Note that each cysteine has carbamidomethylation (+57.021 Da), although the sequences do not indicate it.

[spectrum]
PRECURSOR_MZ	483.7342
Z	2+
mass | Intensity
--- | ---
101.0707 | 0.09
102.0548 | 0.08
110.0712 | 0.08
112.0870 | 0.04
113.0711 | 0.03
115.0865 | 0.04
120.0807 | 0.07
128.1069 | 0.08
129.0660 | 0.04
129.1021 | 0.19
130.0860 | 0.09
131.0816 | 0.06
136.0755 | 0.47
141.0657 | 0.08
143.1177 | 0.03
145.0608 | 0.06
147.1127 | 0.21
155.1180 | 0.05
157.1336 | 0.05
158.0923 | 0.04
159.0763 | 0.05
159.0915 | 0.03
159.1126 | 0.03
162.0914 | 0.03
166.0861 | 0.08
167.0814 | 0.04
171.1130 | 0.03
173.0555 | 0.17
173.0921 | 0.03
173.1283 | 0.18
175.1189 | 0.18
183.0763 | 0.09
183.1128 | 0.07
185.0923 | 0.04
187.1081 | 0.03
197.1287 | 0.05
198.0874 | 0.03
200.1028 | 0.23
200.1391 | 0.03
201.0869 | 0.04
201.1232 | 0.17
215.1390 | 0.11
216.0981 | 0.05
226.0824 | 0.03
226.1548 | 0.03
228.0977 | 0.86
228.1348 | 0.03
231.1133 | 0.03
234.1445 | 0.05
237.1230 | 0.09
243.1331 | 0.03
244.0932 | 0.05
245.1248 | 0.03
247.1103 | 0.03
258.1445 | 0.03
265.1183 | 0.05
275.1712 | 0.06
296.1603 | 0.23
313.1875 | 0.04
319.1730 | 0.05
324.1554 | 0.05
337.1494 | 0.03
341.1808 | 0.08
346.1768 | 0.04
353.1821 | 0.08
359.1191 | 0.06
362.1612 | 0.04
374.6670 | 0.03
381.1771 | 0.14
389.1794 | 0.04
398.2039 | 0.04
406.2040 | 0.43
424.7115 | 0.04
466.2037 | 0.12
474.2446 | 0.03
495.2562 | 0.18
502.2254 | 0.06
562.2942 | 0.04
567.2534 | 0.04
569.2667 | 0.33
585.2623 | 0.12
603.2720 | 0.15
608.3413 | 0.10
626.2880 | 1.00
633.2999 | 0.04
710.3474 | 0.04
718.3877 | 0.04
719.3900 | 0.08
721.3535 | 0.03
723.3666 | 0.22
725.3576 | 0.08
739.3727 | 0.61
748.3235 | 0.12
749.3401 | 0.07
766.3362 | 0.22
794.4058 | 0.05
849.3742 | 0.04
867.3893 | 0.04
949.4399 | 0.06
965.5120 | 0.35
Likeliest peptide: [+26.0157]-SNLGYSGSR
How sure: 0.70
Other candidates: none
Explained peaks: imm(R-NH3) at 112.09; imm(Y) at 136.08; int. LG-CO at 143.12; int. SG at 145.06; y1-NH3 at 158.09; int. LG at 171.11; y1 at 175.12; a2 at 200.10; int. NL-CO at 200.14; b2 at 228.10; int. NL at 228.13; y2-NH3 at 245.12; a3 at 313.19; y3 at 319.17; b3-NH3 at 324.16; b3 at 341.18; b4-NH3 at 381.18; y4-NH3 at 389.18; b4 at 398.20; y4 at 406.20; y5 at 569.27; y6 at 626.29; y7 at 739.37

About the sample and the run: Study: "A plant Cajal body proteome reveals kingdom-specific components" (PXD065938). Biological source: Nicotiana benthamiana. Conditions of this sample: material: leaf nuclear fractions and isolated Cajal bodies; extract: fluorescence-activated sorted nuclei and particles, crosslink reversed; method: label-free, Orbitrap Exploris 480, top20 HCD; pooled peak list. Peptides were generated by digestion with trypsin. Charge deconvolution was applied to those fragments whose charge was readable.